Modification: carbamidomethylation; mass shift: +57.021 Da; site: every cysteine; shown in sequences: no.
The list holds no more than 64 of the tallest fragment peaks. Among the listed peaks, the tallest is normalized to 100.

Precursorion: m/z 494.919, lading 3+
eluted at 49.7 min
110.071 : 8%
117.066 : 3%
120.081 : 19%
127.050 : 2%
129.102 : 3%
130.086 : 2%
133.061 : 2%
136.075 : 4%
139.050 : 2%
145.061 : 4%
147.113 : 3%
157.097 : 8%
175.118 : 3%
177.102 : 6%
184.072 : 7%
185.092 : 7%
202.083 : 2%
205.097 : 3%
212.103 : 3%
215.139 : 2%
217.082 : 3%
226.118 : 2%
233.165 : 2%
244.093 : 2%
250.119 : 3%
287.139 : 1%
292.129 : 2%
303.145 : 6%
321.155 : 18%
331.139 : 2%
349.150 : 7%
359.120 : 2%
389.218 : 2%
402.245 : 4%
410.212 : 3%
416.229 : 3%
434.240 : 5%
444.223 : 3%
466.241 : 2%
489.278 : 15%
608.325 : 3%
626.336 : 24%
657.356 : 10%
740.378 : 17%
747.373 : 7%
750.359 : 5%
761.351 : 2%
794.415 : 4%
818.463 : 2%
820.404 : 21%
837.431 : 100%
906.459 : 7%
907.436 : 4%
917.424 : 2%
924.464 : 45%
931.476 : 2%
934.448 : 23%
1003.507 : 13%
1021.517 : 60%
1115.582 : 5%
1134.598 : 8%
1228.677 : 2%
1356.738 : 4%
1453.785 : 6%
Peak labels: y8 (837.431); y10 (1021.517); y9 (924.464); y6 (626.336); y8-NH3 (820.404); F immonium (120.081); a4 (321.155); y7 (740.378); y5 (489.278); y10-H2O (1003.507); y11 (1134.598); H immonium (110.071); int(PS-CO) (157.097); int(PS) (185.092); b3-H2O (184.072); y9-H2O (906.459); b4 (349.150); int(GF-CO) (177.102); y4 (402.245); y9-NH3 (907.436); b2 (145.061); y1 (175.118); int(PN) (212.103); y8-H2O(2+) (410.212); int(GF) (205.097); b5-H2O (444.223); a2 (117.066); y6-H2O (608.325); b4-H2O (331.139); b3 (202.083); b2-H2O (127.050); int(SGF) (292.129)
Proposed sequence: GSGFIPSPNHSGGLR
Estimated probability: 0.99
Formula: C64H99N21O20
Monoisotopic mass: 1481.7375 Da
Share of listed intensity explained: 78%
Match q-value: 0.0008
Neutral mass: 1481.735 Da
Specificity: one end was not made by the enzyme

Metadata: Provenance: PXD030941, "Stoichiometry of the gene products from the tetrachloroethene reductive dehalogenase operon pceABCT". The proteins had been digested by trypsin. MS/MS acquired on Orbitrap Exploris 480.